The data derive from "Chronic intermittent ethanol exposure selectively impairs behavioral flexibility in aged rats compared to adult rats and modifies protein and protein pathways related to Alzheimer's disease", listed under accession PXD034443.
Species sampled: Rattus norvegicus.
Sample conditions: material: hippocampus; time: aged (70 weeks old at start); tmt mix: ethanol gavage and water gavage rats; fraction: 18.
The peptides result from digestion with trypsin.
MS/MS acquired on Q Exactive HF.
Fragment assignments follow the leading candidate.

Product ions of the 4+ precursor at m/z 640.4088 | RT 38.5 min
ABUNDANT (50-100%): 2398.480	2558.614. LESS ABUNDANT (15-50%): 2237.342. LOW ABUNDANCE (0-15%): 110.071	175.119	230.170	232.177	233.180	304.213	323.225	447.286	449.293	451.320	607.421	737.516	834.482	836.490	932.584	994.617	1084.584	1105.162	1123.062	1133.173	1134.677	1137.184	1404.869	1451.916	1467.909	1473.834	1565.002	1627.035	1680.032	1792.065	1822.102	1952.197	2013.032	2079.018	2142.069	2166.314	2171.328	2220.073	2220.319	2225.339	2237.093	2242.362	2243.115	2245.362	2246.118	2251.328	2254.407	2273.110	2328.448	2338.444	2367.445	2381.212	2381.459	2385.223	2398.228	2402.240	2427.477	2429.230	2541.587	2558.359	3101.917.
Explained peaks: 175.119: y1, 304.213: y2²⁺, 607.421: y2, 737.516: b1, 932.584: y5, 994.617: b4, 1451.916: y7, 1565.002: y8, 1627.035: b7, 1680.032: y9, 1822.102: y11, 1952.197: b10, 2558.614: p
First choice: [TMTpro]-K[TMTpro]AADLSK[TMTpro]PIDK[TMTpro]R
Certainty: high
Mods: a TMTpro tag on the N-terminus, a TMTpro tag on K1, a TMTpro tag on K7 and a TMTpro tag on K11
Formula: C90[13C]28H204N22[15N]8O30
Calculated monoisotopic mass: 2557.6062 Da
Precursor mass error: -0.0 ppm
Explained intensity: 25%
Bonds covered: 7 of 11
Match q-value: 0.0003
Protein's organism: Rattus norvegicus
Observed mass: 2557.606 Da
Order taken from the database: S6-K7, P8-D10